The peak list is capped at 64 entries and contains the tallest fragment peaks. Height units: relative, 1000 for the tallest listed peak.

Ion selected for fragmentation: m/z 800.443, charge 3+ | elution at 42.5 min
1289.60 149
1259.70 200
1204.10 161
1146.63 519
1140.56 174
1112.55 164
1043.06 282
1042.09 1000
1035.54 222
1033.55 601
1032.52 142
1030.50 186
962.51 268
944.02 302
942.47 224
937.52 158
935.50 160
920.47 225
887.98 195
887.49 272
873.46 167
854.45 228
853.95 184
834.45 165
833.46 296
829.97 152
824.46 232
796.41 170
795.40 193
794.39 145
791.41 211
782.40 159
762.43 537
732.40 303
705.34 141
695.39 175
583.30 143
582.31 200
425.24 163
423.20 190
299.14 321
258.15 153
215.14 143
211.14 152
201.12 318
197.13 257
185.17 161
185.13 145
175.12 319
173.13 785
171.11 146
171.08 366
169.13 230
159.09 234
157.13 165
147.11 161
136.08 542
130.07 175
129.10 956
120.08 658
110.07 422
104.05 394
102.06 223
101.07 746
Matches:
#1 STQPVLDLTNAILAEAPQAYRK - 0.99
Modifications: none | Formula: C106H175N29O34 | Calculated monoisotopic mass: 2398.2856 Da | Explained intensity: 45% | Cleavages seen: 12 of 21 | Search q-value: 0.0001 | Observed mass: 2398.307 Da
Peak annotations: 101.07 -> imm Q, 102.06 -> imm E, 129.10 -> y1-H2O, 136.08 -> imm Y, 147.11 -> y1, 171.08 -> b2-H2O, 299.14 -> b3-H2O, 425.24 -> PVLD internal, 762.43 -> y6, 829.97 -> y15²⁺, 833.46 -> y7, 854.45 -> b8, 887.49 -> y16²⁺, 935.50 -> y17-NH3²⁺, 944.02 -> y17²⁺, 962.51 -> y8, 1033.55 -> y9, 1042.09 -> y19²⁺, 1146.63 -> y10, 1259.70 -> y11

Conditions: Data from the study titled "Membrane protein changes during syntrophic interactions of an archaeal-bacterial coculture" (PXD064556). Organisms in this study: Nitratidesulfovibrio vulgaris str. Hildenborough and Methanococcus maripaludis S2. Sample details: material: whole cells; medium: CCMA medium, anaerobic, 37 °C; time: stationary phase. Protein cleavage by trypsin. Fragmentation was carried out by HCD, with Orbitrap Exploris 480 as the instrument.